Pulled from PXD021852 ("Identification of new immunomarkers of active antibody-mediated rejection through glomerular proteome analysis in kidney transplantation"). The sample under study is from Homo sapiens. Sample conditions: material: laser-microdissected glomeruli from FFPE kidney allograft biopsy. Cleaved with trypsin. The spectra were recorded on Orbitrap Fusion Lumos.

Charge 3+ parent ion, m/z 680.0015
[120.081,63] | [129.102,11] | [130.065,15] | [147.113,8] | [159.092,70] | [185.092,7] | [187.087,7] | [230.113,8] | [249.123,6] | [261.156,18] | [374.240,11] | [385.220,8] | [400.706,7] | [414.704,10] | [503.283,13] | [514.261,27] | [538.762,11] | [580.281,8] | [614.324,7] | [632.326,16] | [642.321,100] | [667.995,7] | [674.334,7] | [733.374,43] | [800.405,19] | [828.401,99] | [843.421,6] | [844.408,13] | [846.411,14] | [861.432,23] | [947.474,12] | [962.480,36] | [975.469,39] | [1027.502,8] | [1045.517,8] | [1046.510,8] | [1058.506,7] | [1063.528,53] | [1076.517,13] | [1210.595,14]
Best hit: REVEQWFTTQTEELNK
ID confidence: 99%
PTMs: none; Formula: C89H136N24O31; Species: Homo sapiens; Neutral mass: 2036.983 Da
Identified fragments: 147.113 y_1 | 261.156 y_2 | 374.240 y_3 | 503.283 y_4 | 632.326 y_5 | 733.374 y_6 | 861.432 y_7 | 962.480 y_8 | 1063.528 y_9 | 1210.595 y_10 | 385.220 b_3 | 514.261 b_4 | 642.321 b_5 | 828.401 b_6 | 414.704 b_6 2+ | 975.469 b_7 | 1076.517 b_8 | 538.762 b_8 2+ | 129.102 y_1-H2O | 843.421 y_7-H2O | 844.408 y_7-NH3 | 1045.517 y_9-H2O | 1046.510 y_9-NH3 | 249.123 b_4-NH3 2+ | 1058.506 b_8-H2O | 580.281 b_9-H2O 2+ | 614.324 a_5 | 800.405 a_6 | 947.474 a_7 | 230.113 int TQ | 120.081 imm. F | 159.092 imm. W